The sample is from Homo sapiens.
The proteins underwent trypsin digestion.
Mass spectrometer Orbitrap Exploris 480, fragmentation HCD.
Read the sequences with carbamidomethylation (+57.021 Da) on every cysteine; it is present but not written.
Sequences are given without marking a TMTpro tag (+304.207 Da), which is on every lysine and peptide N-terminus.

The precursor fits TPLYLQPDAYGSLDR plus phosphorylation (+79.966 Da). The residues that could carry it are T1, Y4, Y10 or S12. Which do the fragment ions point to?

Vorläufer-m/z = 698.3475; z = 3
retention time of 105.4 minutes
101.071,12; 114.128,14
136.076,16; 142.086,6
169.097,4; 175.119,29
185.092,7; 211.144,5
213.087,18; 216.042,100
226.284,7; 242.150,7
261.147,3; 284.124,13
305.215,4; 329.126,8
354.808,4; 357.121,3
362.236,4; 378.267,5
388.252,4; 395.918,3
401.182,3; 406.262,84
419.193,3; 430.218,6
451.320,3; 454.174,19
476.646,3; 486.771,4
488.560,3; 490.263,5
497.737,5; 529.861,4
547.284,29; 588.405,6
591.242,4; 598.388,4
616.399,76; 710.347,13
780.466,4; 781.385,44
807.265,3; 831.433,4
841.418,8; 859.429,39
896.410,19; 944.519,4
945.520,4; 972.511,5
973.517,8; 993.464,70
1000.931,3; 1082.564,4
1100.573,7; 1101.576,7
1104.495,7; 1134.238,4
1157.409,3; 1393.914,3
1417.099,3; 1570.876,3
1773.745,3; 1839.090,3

Localization to Y4 is in line with b1 at 406.262 and b3 at 616.399; localization to T1 is not. Evidence: y7 at 781.385, b4 at 859.429 and y9 at 993.464. Fits Y4. Does not fit Y10. There is a fit between y7 at 781.385, b4 at 859.429 and y9 at 993.464 and Y4, and none between y7 at 781.385, b4 at 859.429 and y9 at 993.464 and S12. The modification is assigned to Y4: TPLY(ph)LQPDAYGSLDR.

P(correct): 99%
Assigned peaks: 101.071 [Imm-Q]; 136.076 [Imm-Y]; 175.119 [y1]; 185.092 [int PD-CO]; 211.144 [int PL]; 213.087 [int PD]; 216.042 [Imm-Y(ph)]; 242.150 [int LQ]; 284.124 [int PDA]; 305.215 [cleaved tag]; 329.126 [int LY(ph)-CO]; 357.121 [int LY(ph)]; 378.267 [a1]; 406.262 [b1]; 454.174 [int PLY(ph)]; 490.263 [y4]; 547.284 [y5]; 588.405 [a3]; 591.242 [int PDAYGS]; 598.388 [b3-H2O]; 616.399 [b3]; 710.347 [y6]; 781.385 [y7]; 831.433 [a4]; 841.418 [b4-H2O]; 859.429 [b4]; 896.410 [y8]; 944.519 [a5]; 945.520 [a5 M+1]; 972.511 [b5]; 993.464 [y9]; 1082.564 [b6-H2O]; 1100.573 [b6]; 1101.576 [b6 M+1]; 1104.495 [y10-NH3]